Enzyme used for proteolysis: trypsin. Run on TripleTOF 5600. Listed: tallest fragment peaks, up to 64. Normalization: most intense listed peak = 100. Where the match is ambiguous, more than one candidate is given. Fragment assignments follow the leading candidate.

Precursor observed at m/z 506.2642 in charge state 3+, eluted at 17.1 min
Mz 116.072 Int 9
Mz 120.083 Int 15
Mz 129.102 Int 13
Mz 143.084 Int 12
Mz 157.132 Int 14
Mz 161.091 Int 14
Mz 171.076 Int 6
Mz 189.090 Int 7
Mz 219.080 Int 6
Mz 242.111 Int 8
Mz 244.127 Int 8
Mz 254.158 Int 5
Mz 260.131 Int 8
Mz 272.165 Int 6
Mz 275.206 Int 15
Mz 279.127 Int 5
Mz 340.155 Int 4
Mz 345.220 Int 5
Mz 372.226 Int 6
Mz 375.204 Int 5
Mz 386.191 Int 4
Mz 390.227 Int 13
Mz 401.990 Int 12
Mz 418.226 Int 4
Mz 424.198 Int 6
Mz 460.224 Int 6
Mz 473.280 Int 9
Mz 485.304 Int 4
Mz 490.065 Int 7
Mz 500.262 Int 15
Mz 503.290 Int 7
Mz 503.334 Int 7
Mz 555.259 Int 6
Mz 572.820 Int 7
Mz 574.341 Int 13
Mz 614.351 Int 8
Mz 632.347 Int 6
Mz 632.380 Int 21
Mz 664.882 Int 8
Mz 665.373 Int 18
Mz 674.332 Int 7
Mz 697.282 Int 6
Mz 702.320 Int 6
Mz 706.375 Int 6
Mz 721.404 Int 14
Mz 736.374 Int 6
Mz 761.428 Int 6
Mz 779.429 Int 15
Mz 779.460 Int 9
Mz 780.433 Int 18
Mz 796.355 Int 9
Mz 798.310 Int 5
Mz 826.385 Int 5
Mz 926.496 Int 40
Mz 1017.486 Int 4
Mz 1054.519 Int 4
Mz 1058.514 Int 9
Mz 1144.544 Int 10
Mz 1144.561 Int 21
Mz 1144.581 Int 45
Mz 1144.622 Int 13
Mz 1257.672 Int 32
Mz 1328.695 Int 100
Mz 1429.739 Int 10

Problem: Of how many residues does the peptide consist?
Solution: It has 13 residues.

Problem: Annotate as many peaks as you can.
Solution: y2 at 275.206, y3 at 390.227, y6 at 779.429, y7 at 926.496, y9 at 1144.561, y10 at 1257.672, y11 at 1328.695, y12 at 1429.739, b2 at 189.090, y1-H2O at 129.102, y3-H2O at 372.226, y4-H2O at 485.304, y5-H2O at 614.351, y6-H2O at 761.428, y12-H2O++ at 706.375, b2-H2O at 171.076, b3-H2O at 242.111, a2 at 161.091, p-H2O+++ at 500.262, internal SM at 219.080, internal DK at 244.127, imm(F) at 120.083

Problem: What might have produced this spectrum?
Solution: STAISMFFELDKK
Match confidence: 0.99
Next best: none in contention